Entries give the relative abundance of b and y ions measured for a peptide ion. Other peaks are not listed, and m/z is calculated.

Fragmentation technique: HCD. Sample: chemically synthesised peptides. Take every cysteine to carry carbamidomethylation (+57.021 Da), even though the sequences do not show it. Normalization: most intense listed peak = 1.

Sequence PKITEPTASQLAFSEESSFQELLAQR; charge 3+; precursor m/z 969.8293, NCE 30
175.12 0.28 y1
226.15 0.24 b2
303.18 0.31 y2
339.24 0.14 b3
374.21 1.00 y3
419.74 0.02 b8++
440.29 0.11 b4
463.25 0.02 b9++
487.30 0.66 y4
527.28 0.21 b10++
569.33 0.57 b5
583.82 0.22 b11++
600.38 0.52 y5
619.34 0.20 b12++
692.88 0.13 b13++
729.43 0.62 y6
736.39 0.06 b14++
767.43 0.07 b7
800.91 0.08 b15++
838.47 0.21 b8
857.48 0.71 y7
865.44 0.13 b16++
908.95 0.06 b17++
925.50 0.15 b9
1004.55 0.61 y8
1035.51 0.07 y18++
1053.56 0.26 b10
1091.58 0.61 y9
1154.55 0.03 b21++
1166.64 0.21 b11
1170.08 0.02 y21++
1178.62 0.92 y10
1211.09 0.02 b22++
1237.68 0.37 b12
1307.66 0.42 y11
1384.75 0.19 b13
1436.70 0.25 y12
1523.73 0.25 y13
1670.80 0.12 y14
1741.84 0.06 y15

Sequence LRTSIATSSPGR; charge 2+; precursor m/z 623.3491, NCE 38
175.12 0.69 y1
232.14 0.04 y2
270.19 0.38 b2
321.70 0.01 b6++
329.19 0.43 y3
371.24 0.09 b3
372.22 0.04 b7++
416.23 0.19 y4
458.27 0.07 b4
503.26 0.26 y5
566.81 0.22 y11++
571.36 0.15 b5
604.30 0.49 y6
642.39 0.21 b6
675.34 0.90 y7
743.44 0.13 b7
788.43 0.28 y8
830.47 0.15 b8
875.46 0.46 y9
917.51 0.44 b9
976.51 1.00 y10
1071.58 0.19 b11

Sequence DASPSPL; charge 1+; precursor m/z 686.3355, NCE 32
187.07 0.05 b2
229.15 1.00 y2
274.10 0.07 b3
316.19 0.08 y3
371.16 0.03 b4
413.24 0.19 y4
458.19 0.04 b5
500.27 0.04 y5

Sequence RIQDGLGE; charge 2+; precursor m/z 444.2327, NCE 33
148.06 0.50 y1
205.08 0.60 y2
257.14 0.06 b4++
270.19 0.06 b2
398.25 0.07 b3
513.28 0.50 b4
570.30 1.00 b5
683.38 0.52 b6
740.40 0.36 b7

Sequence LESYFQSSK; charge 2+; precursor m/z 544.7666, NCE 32
147.11 0.03 y1
234.14 0.04 y2
243.13 0.46 b2
321.18 0.18 y3
330.17 0.06 b3
449.24 0.13 y4
596.30 0.26 y5
759.37 0.14 y6
846.40 1.00 y7
975.44 0.24 y8

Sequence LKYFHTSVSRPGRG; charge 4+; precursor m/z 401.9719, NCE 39
193.61 0.05 y4++
203.13 0.02 b3++
242.19 0.05 b2
289.16 0.06 y3
315.18 0.07 y6++
326.18 0.05 b8+++
351.86 0.22 y10+++
364.71 0.08 y7++
386.21 0.63 y4
408.23 0.41 y8++
458.75 1.00 y9++
527.28 0.61 y10++
532.28 0.03 b9++
542.32 0.04 y5
600.82 0.45 y11++
629.35 0.04 y6
682.35 0.18 y12++
815.45 0.08 y8
916.50 0.10 y9

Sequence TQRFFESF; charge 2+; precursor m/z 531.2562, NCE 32
166.09 1.00 y1
230.11 0.09 b2
253.12 0.63 y2
267.15 0.08 b4++
340.68 0.03 b5++
386.21 0.15 b3
405.20 0.05 b6++
448.72 0.03 b7++
533.28 0.14 b4
680.35 0.33 b5
809.39 0.97 b6
832.40 0.16 y6
896.43 0.34 b7
960.46 0.04 y7

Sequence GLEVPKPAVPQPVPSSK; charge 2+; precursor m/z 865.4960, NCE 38
147.11 0.05 y1
171.11 0.54 b2
234.14 0.19 y2
300.16 0.44 b3
321.18 0.12 y3
399.22 0.05 b4
418.23 1.00 y4
496.28 0.02 b5
517.30 0.02 y5
553.81 0.01 y11++
614.35 0.30 y6
666.39 0.02 y13++
721.42 0.03 b7
792.46 0.03 b8
839.46 0.46 y8
891.53 0.15 b9
938.53 0.02 y9
1106.62 0.21 y11
1116.64 0.10 b11
1234.72 0.03 y12
1312.76 0.02 b13
1331.77 0.11 y13

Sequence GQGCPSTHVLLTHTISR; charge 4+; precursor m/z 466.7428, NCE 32
175.12 0.12 y1
186.09 0.44 b2
243.11 0.12 b3
262.15 0.11 y2
307.17 0.18 y5++
357.70 0.11 y6++
375.24 0.20 y3
392.90 0.05 y10+++
414.24 0.08 y7++
426.58 0.04 y11+++
455.59 0.05 y12+++
470.78 0.14 y8++
476.28 0.60 y4
487.94 0.78 y13+++
520.32 0.13 y9++
541.29 0.14 y14+++
588.85 0.20 y10++
613.34 0.35 y5
639.37 0.16 y11++
682.89 0.22 y12++
714.39 0.43 y6
731.41 1.00 y13++
827.47 0.32 y7
940.56 0.57 y8
1039.63 0.24 y9